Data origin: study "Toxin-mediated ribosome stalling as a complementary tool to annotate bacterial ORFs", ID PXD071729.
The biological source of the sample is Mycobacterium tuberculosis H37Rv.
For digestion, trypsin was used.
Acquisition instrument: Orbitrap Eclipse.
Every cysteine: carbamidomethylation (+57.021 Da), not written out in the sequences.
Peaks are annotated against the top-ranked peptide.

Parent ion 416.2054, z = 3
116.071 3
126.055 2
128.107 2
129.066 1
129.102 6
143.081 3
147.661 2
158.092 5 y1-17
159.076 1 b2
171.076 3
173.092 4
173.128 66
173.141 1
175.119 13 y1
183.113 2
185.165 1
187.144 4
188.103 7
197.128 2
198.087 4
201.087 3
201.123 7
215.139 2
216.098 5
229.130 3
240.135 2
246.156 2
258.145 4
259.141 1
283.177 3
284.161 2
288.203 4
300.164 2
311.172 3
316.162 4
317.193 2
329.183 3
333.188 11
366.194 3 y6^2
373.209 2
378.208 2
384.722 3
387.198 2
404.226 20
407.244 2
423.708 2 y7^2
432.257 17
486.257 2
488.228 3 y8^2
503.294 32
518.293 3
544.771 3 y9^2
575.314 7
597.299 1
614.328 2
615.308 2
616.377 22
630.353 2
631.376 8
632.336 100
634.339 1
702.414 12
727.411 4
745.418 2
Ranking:
1. GTLEDAEEARR	90%
Mods: none
Chemical formula: C49H83N17O21
Monoisotopic mass: 1245.5949 Da
Precursor mass error: -0.5 ppm
Bonds covered: 5 of 10
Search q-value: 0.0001
Protein: Antitoxin HigA1 (higA1, P9WJA7)
Protein positions: 27-37
Taxon: Mycobacterium tuberculosis
Neutral mass: 1245.594 Da
Residues whose order the peaks leave open: G1-T2, A6-R10
Probable second peptide in the scan: NTLVSAAR (2+, m/z 416.24): b2 216.098, y2 246.156, y3 317.193, b3 329.183, y4 404.226, y5 503.294, y6 616.377